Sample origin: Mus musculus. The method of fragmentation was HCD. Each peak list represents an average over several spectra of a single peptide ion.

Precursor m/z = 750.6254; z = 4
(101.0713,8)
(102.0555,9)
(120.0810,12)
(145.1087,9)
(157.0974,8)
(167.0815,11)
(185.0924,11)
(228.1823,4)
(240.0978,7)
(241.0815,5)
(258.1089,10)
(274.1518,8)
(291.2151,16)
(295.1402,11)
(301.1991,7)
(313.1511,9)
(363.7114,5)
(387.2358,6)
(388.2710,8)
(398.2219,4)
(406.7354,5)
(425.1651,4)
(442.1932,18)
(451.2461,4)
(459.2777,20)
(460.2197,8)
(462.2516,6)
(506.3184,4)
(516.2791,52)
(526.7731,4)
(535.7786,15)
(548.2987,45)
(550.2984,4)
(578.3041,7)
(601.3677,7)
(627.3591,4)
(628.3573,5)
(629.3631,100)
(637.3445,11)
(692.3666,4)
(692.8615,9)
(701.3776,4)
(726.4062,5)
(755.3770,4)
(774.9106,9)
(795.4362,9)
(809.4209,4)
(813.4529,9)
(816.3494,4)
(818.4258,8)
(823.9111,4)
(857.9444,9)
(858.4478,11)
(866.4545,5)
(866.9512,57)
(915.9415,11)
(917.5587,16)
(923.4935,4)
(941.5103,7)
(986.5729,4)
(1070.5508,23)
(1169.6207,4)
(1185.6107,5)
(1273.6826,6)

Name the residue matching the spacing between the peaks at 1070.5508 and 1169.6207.
The interval measures 99.0699 and matches valine (V), residue mass 99.0684.

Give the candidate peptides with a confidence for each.
1) [+144.1021]-ELELPSQEVPSFQGTES[+79.9663]PK[+144.1021]PC[+57.0215]K[+144.1021]	90%
2) [+144.1021]-ELELPSQEVPSFQGT[+79.9663]ESPK[+144.1021]PC[+57.0215]K[+144.1021]	10%
Too few site-determining ions to place the modification firmly.

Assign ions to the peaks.
Imm-Q (101.0713), Imm-E (102.0555), Imm-F (120.0810), intact tag (145.1087), int(PS-CO) (157.0974), int(PS-H2O) (167.0815), int(PS) (185.0924), int(QE-H2O) (240.0978), int(QE) (258.1089), b(1)+ (274.1518), y(1)+ (291.2151), int(PSQ-H2O) (295.1402), int(PSQ) (313.1511), b(2)+ (387.2358), int(PSQE) (442.1932), y(2)+ (451.2461), y(5)++ (459.2777), int(PSFQ) (460.2197), b(3)+ (516.2791), y(3)+ (548.2987), a(4)+ (601.3677), b(4)+ (629.3631), y(9)-H3PO4++ (637.3445), y(10)-H3PO4++ (701.3776), y(11)-H3PO4++ (774.9106), b(6)-H2O+ (795.4362), b(6)+ (813.4529), y(12)-H3PO4++ (818.4258), y(13)-H3PO4++ (866.9512), y(13)++ (915.9415), y(5)+ (917.5587), b(7)-H2O+ (923.4935), b(7)+ (941.5103), y(6)-H3PO4+ (986.5729), b(8)+ (1070.5508), b(9)+ (1169.6207), y(9)-H3PO4+ (1273.6826)

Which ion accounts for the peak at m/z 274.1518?
The signal at m/z 274.1518 is annotated b(1)+: the first residue (E), charge 1+.